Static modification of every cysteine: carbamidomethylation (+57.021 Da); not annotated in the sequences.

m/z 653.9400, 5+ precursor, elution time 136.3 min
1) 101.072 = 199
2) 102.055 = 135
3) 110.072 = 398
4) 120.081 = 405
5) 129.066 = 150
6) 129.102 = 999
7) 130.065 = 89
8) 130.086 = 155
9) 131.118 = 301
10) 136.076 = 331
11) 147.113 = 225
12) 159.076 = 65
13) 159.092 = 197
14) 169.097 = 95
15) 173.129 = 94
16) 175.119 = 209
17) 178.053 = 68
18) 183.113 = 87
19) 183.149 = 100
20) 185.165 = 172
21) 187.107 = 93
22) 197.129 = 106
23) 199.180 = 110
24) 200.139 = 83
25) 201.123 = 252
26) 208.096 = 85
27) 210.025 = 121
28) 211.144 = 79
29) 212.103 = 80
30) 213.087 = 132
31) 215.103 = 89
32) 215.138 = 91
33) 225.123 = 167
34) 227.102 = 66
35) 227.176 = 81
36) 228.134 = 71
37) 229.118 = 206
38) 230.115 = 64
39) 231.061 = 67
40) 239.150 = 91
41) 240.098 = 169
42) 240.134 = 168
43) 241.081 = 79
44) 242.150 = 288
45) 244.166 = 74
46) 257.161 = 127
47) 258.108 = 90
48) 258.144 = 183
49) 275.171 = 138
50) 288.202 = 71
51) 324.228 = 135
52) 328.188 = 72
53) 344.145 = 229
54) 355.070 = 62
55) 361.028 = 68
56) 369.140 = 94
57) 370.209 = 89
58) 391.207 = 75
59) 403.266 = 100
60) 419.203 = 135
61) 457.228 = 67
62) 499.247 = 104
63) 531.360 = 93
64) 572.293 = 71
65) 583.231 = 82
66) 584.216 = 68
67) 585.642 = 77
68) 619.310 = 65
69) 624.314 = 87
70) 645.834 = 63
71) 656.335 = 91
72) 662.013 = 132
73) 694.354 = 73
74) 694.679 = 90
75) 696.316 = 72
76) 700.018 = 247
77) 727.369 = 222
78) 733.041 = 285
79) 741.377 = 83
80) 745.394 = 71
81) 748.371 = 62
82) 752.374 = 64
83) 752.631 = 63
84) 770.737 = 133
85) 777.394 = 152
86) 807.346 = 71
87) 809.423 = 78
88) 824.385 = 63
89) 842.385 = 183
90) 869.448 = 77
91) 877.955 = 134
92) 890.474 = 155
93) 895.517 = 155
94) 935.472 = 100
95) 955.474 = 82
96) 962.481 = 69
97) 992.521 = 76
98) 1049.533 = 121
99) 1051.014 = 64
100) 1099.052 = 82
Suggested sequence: LQQELDDLLVDLDHQRQSACNLEKKQK via the M+1 peak
How sure: very likely
Modified residues: only the fixed ones
Matched intensity: 43%
Bond coverage: 16 of 26
Species: Homo sapiens
Neutral mass: 3264.664 Da (M+1 peak)
Order not fixed by the main ion series: L1-Q2, L5-D6, D11-L12, R16-E23
Fragment annotation:
- 147.113: y1 +K
- 275.171: y2 +Q
- 403.266: y3 +K
- 531.360: y4 +K
- 745.394: y12^2
- 809.423: y13^2 +Q
- 877.955: y14^2 +H
- 585.642: y14^3
- 935.472: y15^2 +D
- 1049.533: y17^2 +DL
- 700.018: y17^3
- 1099.052: y18^2 +V
- 733.041: y18^3
- 770.737: y19^3 +L
- 242.150: b2 +LQ
- 370.209: b3 +Q
- 499.247: b4 +E
- 727.369: b6 +LD
- 842.385: b7 +D
- 955.474: b8 +L
- 129.102: y1-H2O
- 130.086: y1-NH3
- 257.161: y2-H2O
- 258.144: y2-NH3
- 869.448: y14-NH3^2
- 225.123: b2-NH3
- 824.385: b7-H2O
- 328.188: internal LVD
- 344.145: internal LDD
- 457.228: internal LDDL
- 101.072: immonium Q
- 102.055: immonium E
- 110.072: immonium H

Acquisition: The sample was sourced from Homo sapiens. Sample conditions: material: peripheral blood mononuclear cells; treatment: inflammatory stimulation plus dexamethasone; extract: nuclear proteins; method: Q Exactive LC-MS/MS. The peptides come from proteins digested with trypsin. The experiment used HCD for fragmentation.